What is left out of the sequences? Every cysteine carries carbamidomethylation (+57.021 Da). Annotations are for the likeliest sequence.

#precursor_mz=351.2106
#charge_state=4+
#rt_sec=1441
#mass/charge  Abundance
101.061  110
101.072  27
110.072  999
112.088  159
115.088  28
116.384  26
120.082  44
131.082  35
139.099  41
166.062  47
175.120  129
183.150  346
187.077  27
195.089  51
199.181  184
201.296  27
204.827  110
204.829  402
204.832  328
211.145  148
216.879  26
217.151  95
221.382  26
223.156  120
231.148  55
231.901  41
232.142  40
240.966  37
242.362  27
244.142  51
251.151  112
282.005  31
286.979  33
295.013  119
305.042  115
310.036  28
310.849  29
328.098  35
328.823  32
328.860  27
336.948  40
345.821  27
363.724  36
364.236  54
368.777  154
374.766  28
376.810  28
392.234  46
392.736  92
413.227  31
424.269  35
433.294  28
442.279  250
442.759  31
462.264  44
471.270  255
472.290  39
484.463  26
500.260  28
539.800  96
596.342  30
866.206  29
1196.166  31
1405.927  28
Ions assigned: y1 +R at 175.12, y2 +G at 232.14, y4 +PL at 442.28, y6++ +QR at 363.72, y7++ +G at 392.23, y8++ +T at 442.76, y9++ +G at 471.27, y10++ +H at 539.80, y11++ +L at 596.34, b2 +PL at 211.15, b4++ +LH at 231.15, y4-H2O at 424.27, y9-H2O++ at 462.26, a2 at 183.15, internal HG at 195.09, internal LH-CO at 223.16, internal LH at 251.15, internal LLH at 364.24, immonium Q at 101.07, immonium H at 110.07, immonium R-NH3 at 112.09
Peptide: PLLHGTGQRPLGR
Estimated confidence: 99%
Competing matches: none found
Chemical formula: C61H104N22O16
Mass error: +9.4 ppm
Share of listed intensity explained: 52%
Protein match: Protein Wiz (WIZ, O95785)
Species: Homo sapiens
Order not fixed by the main ion series: P1-L2, Q8-R9, P10-L11

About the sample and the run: Biological source: Homo sapiens. The sample: strain: U2OS; material: cells; method: Q Exactive HF; fraction: F6. Digestion: trypsin. The peptide ions were fragmented by HCD.